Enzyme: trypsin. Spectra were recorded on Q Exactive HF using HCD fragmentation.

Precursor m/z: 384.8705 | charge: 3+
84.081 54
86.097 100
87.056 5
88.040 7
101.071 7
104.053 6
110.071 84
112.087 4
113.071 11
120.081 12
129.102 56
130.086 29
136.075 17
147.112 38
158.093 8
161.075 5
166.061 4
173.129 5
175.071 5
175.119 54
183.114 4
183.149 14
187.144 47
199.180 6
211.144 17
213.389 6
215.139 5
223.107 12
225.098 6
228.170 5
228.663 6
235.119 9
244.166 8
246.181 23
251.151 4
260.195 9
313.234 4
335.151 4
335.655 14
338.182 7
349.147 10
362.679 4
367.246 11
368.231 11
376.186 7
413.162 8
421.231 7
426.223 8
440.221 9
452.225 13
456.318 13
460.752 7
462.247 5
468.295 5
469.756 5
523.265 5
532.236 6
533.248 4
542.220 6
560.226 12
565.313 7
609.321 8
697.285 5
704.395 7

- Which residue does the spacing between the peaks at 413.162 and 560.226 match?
  Gap of 147.064 observed, consistent with residue mass 147.068 for phenylalanine (F).

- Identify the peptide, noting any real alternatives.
  * HSGMFHPIVK 99%

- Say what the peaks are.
  84.081,immonium K-NH3
86.097,immonium L/I
104.053,immonium M
110.071,immonium H
120.081,immonium F
129.102,y1-H2O
130.086,y1-NH3
147.112,y1
225.098,b2
228.170,y2-H2O
228.663,y4++
246.181,y2
349.147,b6++
413.162,b4
456.318,y4
532.236,a5
542.220,b5-H2O
560.226,b5
697.285,b6

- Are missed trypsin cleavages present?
  There are none.

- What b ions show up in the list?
  b2, b4, b5 and b6.

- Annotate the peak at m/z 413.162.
  The peak at m/z 413.162 is b4: the first 4 residues (HSGM), charge 1+.